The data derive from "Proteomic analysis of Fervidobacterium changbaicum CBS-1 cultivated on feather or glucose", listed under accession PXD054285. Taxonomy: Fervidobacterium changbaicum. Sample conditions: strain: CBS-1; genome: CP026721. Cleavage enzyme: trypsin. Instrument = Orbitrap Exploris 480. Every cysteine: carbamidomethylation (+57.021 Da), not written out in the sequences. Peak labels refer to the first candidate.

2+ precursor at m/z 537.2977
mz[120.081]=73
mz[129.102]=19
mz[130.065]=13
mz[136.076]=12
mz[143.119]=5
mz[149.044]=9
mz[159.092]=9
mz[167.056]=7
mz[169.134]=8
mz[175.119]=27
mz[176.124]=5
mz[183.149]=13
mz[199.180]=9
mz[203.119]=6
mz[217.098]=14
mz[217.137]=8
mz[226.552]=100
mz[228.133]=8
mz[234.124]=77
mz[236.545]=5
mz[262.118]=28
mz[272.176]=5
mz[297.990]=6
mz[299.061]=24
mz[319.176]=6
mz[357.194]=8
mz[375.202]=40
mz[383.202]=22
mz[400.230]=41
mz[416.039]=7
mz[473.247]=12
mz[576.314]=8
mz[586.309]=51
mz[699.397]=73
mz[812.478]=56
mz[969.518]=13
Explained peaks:
- 175.12: y1+ +R
- 400.23: y3+ +PQ
- 586.31: y4+ +W
- 699.40: y5+ +L
- 812.48: y6+ +L
- 262.12: b2+ +NF
- 375.20: b3+ +L
- 383.20: y3-NH3+
- 357.19: b3-H2O+
- 234.12: a2+
- 120.08: imm(F)
- 159.09: imm(W)
- 176.12: y1+ 13C
Peptide: NFLLWPQR (almost certain)
Modifications: none
Molecular formula: C52H76N14O11
Theoretical neutral mass: 1072.5818 Da
Precursor mass error: -0.9 ppm
Intensity explained: 62%
Bond coverage: 5 of 7
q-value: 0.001
Source protein: Glutamate dehydrogenase (CBS1_04315, A0ABX5QRC7)
Location: 38-45
Protein's organism: Fervidobacterium changbaicum
Termini: one end was not made by the enzyme